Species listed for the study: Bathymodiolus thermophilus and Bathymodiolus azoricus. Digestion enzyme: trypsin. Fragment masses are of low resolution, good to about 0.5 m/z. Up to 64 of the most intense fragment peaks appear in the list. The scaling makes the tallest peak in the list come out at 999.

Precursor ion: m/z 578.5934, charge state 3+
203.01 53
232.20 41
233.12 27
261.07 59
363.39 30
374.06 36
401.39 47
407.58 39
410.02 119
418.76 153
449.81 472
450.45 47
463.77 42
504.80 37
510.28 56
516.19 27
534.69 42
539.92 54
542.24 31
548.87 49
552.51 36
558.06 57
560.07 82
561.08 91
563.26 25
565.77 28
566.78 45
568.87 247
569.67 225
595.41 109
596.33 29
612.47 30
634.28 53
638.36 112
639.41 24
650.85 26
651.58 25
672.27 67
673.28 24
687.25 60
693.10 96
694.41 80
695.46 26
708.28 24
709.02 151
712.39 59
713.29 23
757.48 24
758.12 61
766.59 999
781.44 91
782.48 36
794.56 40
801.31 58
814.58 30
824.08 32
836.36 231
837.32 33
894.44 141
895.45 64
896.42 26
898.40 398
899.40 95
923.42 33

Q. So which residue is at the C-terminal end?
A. Lysine, written K.

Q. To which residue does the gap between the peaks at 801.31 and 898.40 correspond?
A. The residue mass of proline (P) is 97.05, which matches the gap of 97.09.

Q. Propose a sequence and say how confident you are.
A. SDDDKFQPYQSFEK
Estimated confidence: secure, 99%

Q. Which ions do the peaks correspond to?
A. 510.28: y4, 638.36: y5, 801.31: y6, 898.40: y7, 449.81: y7 2+, 709.02: y11 2+, 766.59: y12 2+, 203.01: b2, 561.08: b5, 708.28: b6, 836.36: b7, 418.76: b7 2+, 639.41: y5 isotope, 837.32: b7 isotope, 899.40: y7 isotope

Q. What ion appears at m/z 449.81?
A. Ion: y7 2+. m/z: 449.81. Corresponds to the last 7 residues (PYQSFEK), charge 2+.